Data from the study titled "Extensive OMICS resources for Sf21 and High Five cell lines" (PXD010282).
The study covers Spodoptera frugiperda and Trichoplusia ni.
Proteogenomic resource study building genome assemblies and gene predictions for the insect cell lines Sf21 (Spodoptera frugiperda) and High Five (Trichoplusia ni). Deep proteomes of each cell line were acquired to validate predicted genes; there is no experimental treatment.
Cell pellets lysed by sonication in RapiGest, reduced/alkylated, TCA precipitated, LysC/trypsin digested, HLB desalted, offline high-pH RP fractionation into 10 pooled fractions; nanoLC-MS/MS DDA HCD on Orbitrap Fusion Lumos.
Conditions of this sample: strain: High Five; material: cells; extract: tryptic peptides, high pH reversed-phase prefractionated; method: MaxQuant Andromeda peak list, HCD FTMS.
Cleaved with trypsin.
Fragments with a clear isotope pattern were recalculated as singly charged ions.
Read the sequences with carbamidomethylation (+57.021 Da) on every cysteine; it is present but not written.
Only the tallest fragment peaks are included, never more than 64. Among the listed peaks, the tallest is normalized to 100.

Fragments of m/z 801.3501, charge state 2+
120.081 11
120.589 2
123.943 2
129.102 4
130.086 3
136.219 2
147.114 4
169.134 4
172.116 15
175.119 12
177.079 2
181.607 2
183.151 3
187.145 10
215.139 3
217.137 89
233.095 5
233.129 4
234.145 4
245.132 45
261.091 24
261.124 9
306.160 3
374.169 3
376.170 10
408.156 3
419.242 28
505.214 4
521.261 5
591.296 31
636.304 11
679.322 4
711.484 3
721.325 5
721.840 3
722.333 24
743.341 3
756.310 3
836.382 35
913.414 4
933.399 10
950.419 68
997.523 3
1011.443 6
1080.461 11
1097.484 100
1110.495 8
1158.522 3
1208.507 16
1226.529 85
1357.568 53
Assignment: MLMEFNNMGDLMR
Match confidence: very high, 99%
Runners-up: none
Elemental formula: C66H108N18O20S4; Calculated monoisotopic mass: 1600.6870 Da; Share of listed intensity explained: 83%; Bonds covered: 10 of 12; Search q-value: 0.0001; Neutral mass: 1600.686 Da; Stretches of unproven order: M1-L2, G9-D10
Assigned peaks:
120.081 11 Imm-F
120.589 2 ?
123.943 2 ?
129.102 4 ?
130.086 3 ?
136.219 2 ?
147.114 4 ?
169.134 4 ?
172.116 15 ?
175.119 12 y1
177.079 2 ?
181.607 2 ?
183.151 3 ?
187.145 10 ?
215.139 3 ?
217.137 89 a2
233.095 5 int(ME-28)
233.129 4 ?
234.145 4 ?
245.132 45 b2
261.091 24 int(ME)
261.124 9 ?
306.160 3 y2
374.169 3 ?
376.170 10 b3
408.156 3 int(MEF)
419.242 28 y3
505.214 4 b4
521.261 5 ?
591.296 31 y5
636.304 11 ?
679.322 4 ?
711.484 3 ?
721.325 5 ?
721.840 3 ?
722.333 24 y6
743.341 3 ?
756.310 3 ?
836.382 35 y7
913.414 4 ?
933.399 10 y8-17
950.419 68 y8
997.523 3 ?
1011.443 6 ?
1080.461 11 y9-17
1097.484 100 y9
1110.495 8 ?
1158.522 3 ?
1208.507 16 y10-18
1226.529 85 y10
1357.568 53 y11